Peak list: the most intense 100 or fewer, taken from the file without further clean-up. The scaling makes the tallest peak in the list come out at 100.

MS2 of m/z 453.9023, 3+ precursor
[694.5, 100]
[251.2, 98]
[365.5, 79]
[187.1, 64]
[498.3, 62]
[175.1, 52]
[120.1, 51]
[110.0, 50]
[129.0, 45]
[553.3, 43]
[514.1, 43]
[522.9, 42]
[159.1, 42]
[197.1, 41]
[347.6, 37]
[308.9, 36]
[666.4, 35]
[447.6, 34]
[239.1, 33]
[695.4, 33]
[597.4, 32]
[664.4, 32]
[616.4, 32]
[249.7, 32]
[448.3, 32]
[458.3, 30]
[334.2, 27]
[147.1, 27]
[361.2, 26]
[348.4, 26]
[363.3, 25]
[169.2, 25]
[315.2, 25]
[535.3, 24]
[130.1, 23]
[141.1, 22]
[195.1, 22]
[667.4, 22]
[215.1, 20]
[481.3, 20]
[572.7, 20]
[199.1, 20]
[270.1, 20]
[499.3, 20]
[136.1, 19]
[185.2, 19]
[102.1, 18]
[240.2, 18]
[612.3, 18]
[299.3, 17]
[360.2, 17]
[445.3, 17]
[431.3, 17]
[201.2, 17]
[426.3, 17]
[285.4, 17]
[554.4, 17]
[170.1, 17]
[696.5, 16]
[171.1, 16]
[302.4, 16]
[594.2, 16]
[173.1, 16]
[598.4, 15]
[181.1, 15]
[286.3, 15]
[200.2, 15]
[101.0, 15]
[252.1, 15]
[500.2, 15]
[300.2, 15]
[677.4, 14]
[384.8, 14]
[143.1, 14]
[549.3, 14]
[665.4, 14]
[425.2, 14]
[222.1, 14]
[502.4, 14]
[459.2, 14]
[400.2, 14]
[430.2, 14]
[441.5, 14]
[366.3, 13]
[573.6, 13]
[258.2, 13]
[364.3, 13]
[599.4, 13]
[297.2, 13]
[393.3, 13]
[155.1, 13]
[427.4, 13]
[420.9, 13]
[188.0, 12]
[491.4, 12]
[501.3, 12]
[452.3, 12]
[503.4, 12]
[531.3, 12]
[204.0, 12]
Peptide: THGEAGIPVHWR [0.99]
Modified residues: none
Elemental formula: C61H90N20O16
Monoisotopic mass: 1358.6844 Da
Share of listed intensity explained: 26%
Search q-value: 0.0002
Protein: Phospholipase, patatin family protein (TGME49_212130, S8EWW8)
Protein positions: 849-860
Species: Toxoplasma gondii
Residues the ladder does not order: T1-H2, G3-E4, A5-G6
Ions assigned:
- 175.1: y1+
- 361.2: y2+
- 498.3: y3+
- 597.4: y4+
- 694.5: y5+
- 239.1: b2+
- 425.2: b4+
- 553.3: b6+
- 666.4: b7+
- 481.3: y3-NH3+
- 677.4: y5-NH3+
- 448.3: prec-H2O+++
- 110.0: imm H
- 159.1: imm W
- 499.3: y3+ isotope
- 554.4: b6+ isotope
- 598.4: y4+ isotope
- 695.4: y5+ isotope

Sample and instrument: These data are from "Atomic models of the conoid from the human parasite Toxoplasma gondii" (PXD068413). Organism: Toxoplasma gondii. The peptides come from proteins digested with trypsin. Mass spectrometer used: Orbitrap Eclipse. Fragment m/z values are accurate only to about 0.5.